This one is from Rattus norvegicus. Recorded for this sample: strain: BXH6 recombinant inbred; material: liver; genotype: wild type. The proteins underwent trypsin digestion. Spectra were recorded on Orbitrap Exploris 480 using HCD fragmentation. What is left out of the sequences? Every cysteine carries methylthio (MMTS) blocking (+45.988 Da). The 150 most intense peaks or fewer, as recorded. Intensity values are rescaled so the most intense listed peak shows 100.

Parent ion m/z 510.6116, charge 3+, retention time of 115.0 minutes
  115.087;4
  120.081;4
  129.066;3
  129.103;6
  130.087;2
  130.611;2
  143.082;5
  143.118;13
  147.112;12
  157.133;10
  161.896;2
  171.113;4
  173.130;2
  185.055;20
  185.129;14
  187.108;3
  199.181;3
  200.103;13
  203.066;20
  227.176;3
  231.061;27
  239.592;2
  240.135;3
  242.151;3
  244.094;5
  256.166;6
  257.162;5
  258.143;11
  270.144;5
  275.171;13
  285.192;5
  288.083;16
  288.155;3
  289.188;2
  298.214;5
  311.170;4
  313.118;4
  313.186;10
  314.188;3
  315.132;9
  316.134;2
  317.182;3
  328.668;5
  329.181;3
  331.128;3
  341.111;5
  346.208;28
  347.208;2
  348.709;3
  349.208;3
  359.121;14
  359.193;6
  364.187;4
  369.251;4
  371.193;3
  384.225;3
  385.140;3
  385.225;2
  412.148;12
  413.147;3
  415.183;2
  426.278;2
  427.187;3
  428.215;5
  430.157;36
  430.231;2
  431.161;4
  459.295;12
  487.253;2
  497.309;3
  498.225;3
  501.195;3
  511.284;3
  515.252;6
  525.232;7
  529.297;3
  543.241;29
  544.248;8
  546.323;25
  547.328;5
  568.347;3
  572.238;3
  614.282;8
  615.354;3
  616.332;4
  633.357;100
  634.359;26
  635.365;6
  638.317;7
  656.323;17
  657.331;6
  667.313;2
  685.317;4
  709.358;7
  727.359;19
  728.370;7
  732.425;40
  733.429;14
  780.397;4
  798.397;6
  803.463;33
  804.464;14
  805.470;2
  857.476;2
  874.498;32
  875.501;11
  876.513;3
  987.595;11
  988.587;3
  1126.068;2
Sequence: DDGAAILAAVSSIAQK (confidence 0.99)
Modifications: none
Bond coverage: 14 of 15
Source protein: NADH-ubiquinone oxidoreductase 75 kDa subunit, mitochondrial (Ndufs1, Q66HF1)
Location: 484-499
Taxon: Rattus norvegicus
Measured neutral mass: 1528.813 Da
Annotated peaks:
- 115.087: AA-CO internal
- 129.066: GA internal
- 129.103: y1-H2O
- 130.087: y1-NH3
- 143.082: AA internal
- 143.118: AV-CO internal
- 147.112: y1
- 157.133: AI-CO internal
- 171.113: AV internal
- 185.129: AI internal
- 187.108: VS internal
- 199.181: IL-CO internal
- 200.103: AQ internal
- 203.066: a2
- 227.176: IL internal
- 231.061: b2
- 242.151: AAV internal
- 244.094: DGA internal
- 256.166: AAI internal
- 257.162: y2-H2O
- 258.143: y2-NH3
- 270.144: SSI-H2O internal
- 275.171: y2
- 288.083: b3
- 288.155: SSI internal
- 298.214: AIL internal
- 313.186: IAQ internal
- 314.188: IAQ internal iso1
- 315.132: DGAA internal
- 316.134: DGAA internal iso1
- 317.182: y6++
- 329.181: y3-NH3
- 331.128: a4
- 341.111: b4-H2O
- 346.208: y3
- 347.208: y3 iso1
- 359.121: b4
- 359.193: SSIA internal
- 369.251: AAIL internal
- 412.148: b5-H2O
- 413.147: b5-H2O iso1
- 430.157: b5
- 431.161: b5 iso1
- 459.295: y4
- 525.232: b6-H2O
- 529.297: y5-NH3
- 543.241: b6
- 544.248: b6 iso1
- 546.323: y5
- 547.328: y5 iso1
- 616.332: y6-NH3
- 633.357: y6
- 634.359: y6 iso1
- 635.365: y6 iso2
- 638.317: b7-H2O
- 656.323: b7
- 657.331: b7 iso1
- 709.358: b8-H2O
- 727.359: b8
- 732.425: y7
- 733.429: y7 iso1
- 798.397: b9
- 803.463: y8
- 804.464: y8 iso1
- 805.470: y8 iso2
- 857.476: y9-NH3
- 874.498: y9
- 875.501: y9 iso1